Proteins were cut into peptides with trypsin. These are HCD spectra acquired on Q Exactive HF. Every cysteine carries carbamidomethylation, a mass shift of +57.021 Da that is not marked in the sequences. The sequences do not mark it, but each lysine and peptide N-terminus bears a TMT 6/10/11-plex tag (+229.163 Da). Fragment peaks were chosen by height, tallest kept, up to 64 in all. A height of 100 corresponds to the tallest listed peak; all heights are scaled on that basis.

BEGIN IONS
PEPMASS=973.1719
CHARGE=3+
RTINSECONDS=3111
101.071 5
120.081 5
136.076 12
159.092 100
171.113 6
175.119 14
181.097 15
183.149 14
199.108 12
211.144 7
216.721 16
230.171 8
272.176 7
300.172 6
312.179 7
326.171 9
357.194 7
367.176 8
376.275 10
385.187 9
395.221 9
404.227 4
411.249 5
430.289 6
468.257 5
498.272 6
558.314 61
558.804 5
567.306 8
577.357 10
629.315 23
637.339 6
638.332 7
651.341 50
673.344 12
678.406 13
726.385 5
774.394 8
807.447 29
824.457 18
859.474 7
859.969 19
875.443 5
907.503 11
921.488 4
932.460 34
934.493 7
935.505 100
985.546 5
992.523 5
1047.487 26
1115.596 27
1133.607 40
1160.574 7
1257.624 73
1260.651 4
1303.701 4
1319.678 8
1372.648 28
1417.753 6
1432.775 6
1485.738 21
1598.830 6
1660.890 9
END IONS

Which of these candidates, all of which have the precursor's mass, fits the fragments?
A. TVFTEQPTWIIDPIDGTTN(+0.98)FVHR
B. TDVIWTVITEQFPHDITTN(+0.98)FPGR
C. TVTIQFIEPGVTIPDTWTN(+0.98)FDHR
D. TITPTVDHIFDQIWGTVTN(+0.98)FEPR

A. Matched ions (b and y): 24 for A, 1 for B, 3 for C and 2 for D.

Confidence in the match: 99%
What each peak is:
m/z 101.071: Q immonium
m/z 120.081: F immonium
m/z 159.092: W immonium
m/z 171.113: internal-PT-CO
m/z 175.119: y1
m/z 181.097: internal-PT-H2O
m/z 183.149: internal-PI-CO
m/z 199.108: internal-PT
m/z 211.144: internal-PI
m/z 230.171: whole tag
m/z 272.176: internal-WI-CO
m/z 300.172: internal-WI
m/z 312.179: y2
m/z 326.171: internal-IDP
m/z 367.176: internal-PTW-H2O
m/z 385.187: internal-PTW
m/z 411.249: y3
m/z 430.289: b2
m/z 498.272: internal-PTWI
m/z 558.314: y4
m/z 577.357: b3
m/z 629.315: y11²⁺
m/z 673.344: y5
m/z 678.406: b4
m/z 726.385: internal-PTWIID
m/z 774.394: y6
m/z 807.447: b5
m/z 875.443: y7
m/z 932.460: y8
m/z 935.505: b6
m/z 1047.487: y9
m/z 1115.596: b8-H2O
m/z 1133.607: b8
m/z 1160.574: y10
m/z 1257.624: y11
m/z 1319.678: b9
m/z 1372.648: y12
m/z 1432.775: b10
m/z 1485.738: y13
m/z 1598.830: y14
m/z 1660.890: b12